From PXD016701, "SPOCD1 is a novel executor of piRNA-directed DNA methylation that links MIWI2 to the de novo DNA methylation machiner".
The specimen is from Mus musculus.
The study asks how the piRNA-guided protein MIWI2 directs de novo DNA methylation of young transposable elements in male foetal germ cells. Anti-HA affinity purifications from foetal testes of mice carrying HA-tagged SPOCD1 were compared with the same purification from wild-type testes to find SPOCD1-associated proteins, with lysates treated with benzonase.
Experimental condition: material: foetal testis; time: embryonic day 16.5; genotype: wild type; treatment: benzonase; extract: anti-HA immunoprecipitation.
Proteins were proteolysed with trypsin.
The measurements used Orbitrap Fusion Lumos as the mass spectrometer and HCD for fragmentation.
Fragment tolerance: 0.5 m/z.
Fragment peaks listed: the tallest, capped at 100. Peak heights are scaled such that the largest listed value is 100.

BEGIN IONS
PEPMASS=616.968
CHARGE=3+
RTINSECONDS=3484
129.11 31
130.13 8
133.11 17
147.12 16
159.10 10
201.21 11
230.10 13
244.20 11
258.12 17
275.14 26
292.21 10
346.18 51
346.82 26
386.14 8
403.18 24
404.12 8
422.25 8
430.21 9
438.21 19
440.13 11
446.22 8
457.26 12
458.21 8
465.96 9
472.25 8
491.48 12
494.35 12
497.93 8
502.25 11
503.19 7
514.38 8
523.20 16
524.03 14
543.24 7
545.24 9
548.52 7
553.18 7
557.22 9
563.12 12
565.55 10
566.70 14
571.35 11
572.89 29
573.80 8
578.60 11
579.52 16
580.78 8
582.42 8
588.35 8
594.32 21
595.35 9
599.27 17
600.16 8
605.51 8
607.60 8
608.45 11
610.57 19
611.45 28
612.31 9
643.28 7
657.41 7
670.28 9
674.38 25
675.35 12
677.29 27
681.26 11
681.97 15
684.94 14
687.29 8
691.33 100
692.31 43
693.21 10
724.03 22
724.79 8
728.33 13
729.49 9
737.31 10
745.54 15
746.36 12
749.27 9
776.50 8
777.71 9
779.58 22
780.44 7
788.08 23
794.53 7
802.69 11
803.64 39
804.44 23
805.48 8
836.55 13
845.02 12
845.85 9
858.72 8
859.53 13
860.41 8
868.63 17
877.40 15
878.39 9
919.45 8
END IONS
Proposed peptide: C[+57.0215]NQVNAKDDLPGVYQK
Match probability: 99%
Mods: carbamidomethylation on C1; Formula: C78H125N23O27S; Monoisotopic mass: 1847.8836 Da; Bond coverage: 11 of 15; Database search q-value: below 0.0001; Species: Mus musculus; Precursor neutral mass: 1847.882 Da
Assignments: 147.12 [y1]; 275.14 [y2]; 438.21 [y3]; 594.32 [y5]; 691.33 [y6]; 346.18 [y6^2+]; 804.44 [y7]; 919.45 [y8]; 724.03 [y13^2+]; 845.02 [y15^2+]; 403.18 [b3]; 502.25 [b4]; 687.29 [b6]; 465.96 [b8^2+]; 523.20 [b9^2+]; 129.11 [y1-H2O]; 386.14 [b3-NH3]; 670.28 [b6-NH3]; 514.38 [b9-H2O^2+]; 258.12 [y2-NH3 or b2-NH3]; 674.38 [y12^2+ or y6-NH3]; 788.08 [y14^2+ or b14^2+]; 404.12 [b3 M+1]; 595.35 [y5 M+1]; 692.31 [y6 M+1]; 805.48 [y7 M+1]